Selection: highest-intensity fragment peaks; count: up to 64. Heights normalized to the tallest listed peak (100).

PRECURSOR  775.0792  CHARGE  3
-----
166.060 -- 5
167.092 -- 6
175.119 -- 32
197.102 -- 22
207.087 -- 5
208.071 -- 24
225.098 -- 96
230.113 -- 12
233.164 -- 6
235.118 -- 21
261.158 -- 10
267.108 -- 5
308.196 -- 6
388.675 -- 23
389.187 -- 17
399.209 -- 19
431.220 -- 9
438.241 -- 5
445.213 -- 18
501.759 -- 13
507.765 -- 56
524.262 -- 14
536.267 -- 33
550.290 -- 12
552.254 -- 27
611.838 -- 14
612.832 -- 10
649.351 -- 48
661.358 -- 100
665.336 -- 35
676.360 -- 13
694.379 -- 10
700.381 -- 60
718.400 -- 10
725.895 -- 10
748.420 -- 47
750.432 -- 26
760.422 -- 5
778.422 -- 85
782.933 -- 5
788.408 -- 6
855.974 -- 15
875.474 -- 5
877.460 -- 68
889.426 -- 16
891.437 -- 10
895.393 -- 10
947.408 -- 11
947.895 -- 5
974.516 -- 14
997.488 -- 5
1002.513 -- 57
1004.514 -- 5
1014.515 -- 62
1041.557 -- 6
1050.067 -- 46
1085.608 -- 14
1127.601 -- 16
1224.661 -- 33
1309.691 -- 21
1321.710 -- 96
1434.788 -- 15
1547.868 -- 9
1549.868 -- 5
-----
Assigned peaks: 175.119 y(1) | 399.209 y(3) | 536.267 y(4) | 649.351 y(5) | 748.420 y(6) | 877.460 y(7) | 1014.515 y(8) | 507.765 y(8)++ | 1127.601 y(9) | 1224.661 y(10) | 612.832 y(10)++ | 1321.710 y(11) | 661.358 y(11)++ | 1434.788 y(12) | 1547.868 y(13) | 855.974 y(14)++ | 1050.067 y(18)++ | 700.381 y(18)+++ | 225.098 b(2) | 388.675 b(7)++ | 889.426 b(8) | 445.213 b(8)++ | 1002.513 b(9) | 501.759 b(9)++ | 550.290 b(10)++ | 1309.691 b(12) | 788.408 b(14)++ | 997.488 y(8)-NH3 | 1041.557 y(18)-NH3++ | 207.087 b(2)-H2O | 197.102 a(2) | 974.516 a(9) | 235.118 int HP | 267.108 int HE | 308.196 int LPP | 552.254 int PGPHY | 665.336 int PGPHYL
Hits: {"SHPGPHYLLPPIHEVIHSHR": "almost certain"}
PTMs: none
Matched intensity: 77%
Bonds covered: 14 of 19
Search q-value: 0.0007
From protein: Hyaluronan and proteoglycan link protein 2 (HAPLN2, Q9GZV7)
Position in protein: 30-49
Neutral mass: 2322.216 Da
Cleavage: one end was not made by the enzyme

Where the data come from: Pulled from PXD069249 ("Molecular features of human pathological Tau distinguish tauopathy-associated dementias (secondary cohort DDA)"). The sample comes from Homo sapiens. Recorded for this sample: material: brain tissue, Brodmann area 39; extract: sarkosyl-insoluble fraction; clinical group: corticobasal degeneration. enzyme=trypsin. The peptide ions were fragmented by HCD; the mass spectrometer was Q Exactive HF.